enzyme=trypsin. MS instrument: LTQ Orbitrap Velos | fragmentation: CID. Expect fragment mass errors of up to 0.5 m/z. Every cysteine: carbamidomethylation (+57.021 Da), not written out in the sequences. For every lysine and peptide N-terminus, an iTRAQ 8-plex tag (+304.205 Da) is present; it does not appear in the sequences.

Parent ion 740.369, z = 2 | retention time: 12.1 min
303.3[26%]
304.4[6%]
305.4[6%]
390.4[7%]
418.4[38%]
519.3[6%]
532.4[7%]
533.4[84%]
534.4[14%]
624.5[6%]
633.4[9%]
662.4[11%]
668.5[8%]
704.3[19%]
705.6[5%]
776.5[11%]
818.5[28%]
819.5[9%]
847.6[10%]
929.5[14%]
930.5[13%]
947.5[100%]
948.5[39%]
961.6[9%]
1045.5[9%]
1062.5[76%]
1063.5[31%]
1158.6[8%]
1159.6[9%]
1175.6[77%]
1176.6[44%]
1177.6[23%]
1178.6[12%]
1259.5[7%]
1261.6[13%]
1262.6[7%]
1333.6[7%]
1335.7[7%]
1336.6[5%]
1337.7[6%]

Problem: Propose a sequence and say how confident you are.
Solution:
1. IDENANSEQR | 99%

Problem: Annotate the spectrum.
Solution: y2+ = 303.3; a1+ = 390.4; b1+ = 418.4; y4+ = 519.3; b2+ = 533.4; b2+ isotope = 534.4; y5+ = 633.4; b3+ = 662.4; y6+ = 704.3; b4+ = 776.5; y7+ = 818.5; y7+ isotope = 819.5; b5+ = 847.6; y8-H2O+ = 929.5; y8+ = 947.5; y8+ isotope = 948.5; b6+ = 961.6; y9-NH3+ = 1045.5; y9+ = 1062.5; y9+ isotope = 1063.5; b8-H2O+ = 1159.6

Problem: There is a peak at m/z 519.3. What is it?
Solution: m/z 519.3 is due to y4+, that is, the last 4 residues (SEQR), charge 1+.

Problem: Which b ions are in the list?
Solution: b1, b2, b3, b4, b5 and b6.

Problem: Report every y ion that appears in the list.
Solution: y2, y4, y5, y6, y7, y8 and y9.

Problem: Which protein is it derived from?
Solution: E1A-binding protein p400 (Ep400, A0A0G2JU09, Rattus norvegicus), residues 1943 to 1952.